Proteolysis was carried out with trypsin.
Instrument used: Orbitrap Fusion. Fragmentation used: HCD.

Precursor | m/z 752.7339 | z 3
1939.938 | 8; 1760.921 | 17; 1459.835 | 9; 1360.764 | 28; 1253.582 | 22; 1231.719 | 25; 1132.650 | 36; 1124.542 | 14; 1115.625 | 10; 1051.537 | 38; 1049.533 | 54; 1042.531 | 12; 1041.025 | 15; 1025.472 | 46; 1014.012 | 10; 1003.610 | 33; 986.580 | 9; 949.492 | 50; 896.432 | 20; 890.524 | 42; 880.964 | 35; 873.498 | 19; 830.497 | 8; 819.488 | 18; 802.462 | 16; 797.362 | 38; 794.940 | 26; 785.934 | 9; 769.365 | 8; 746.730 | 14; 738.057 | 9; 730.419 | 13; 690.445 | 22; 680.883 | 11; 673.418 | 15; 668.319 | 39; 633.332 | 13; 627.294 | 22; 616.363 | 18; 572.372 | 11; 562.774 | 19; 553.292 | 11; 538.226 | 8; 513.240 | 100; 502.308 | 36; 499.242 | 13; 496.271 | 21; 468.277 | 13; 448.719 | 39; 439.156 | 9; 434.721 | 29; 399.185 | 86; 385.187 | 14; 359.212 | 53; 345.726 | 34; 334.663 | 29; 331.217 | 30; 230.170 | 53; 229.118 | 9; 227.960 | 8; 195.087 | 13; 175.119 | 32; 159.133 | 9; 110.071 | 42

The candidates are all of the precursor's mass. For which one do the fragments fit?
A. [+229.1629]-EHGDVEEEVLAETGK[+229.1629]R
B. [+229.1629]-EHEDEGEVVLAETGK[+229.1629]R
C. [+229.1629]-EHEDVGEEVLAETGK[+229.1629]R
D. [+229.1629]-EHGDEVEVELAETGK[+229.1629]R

D.

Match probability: 0.99
Peak assignments:
mz,ion
175.119,y1
690.445,y4
345.726,y4²⁺
819.488,y5
890.524,y6
1003.610,y7
502.308,y7²⁺
1132.650,y8
1231.719,y9
616.363,y9²⁺
1360.764,y10
680.883,y10²⁺
1459.835,y11
730.419,y11²⁺
794.940,y12²⁺
1760.921,y14
880.964,y14²⁺
949.492,y15²⁺
633.332,y15³⁺
359.212,b1
496.271,b2
553.292,b3
668.319,b4
334.663,b4²⁺
797.362,b5
399.185,b5²⁺
896.432,b6
448.719,b6²⁺
1025.472,b7
513.240,b7²⁺
1124.542,b8
562.774,b8²⁺
1253.582,b9
627.294,b9²⁺
572.372,y3-NH3
673.418,y4-NH3
802.462,y5-NH3
873.498,y6-NH3
986.580,y7-NH3
1115.625,y8-NH3
785.934,y12-H2O²⁺
331.217,a1
468.277,a2
769.365,a5
746.730,p-H2O³⁺
195.087,internal HG
229.118,internal EV
439.156,internal HGDE
110.071,H immonium
230.170,intact tag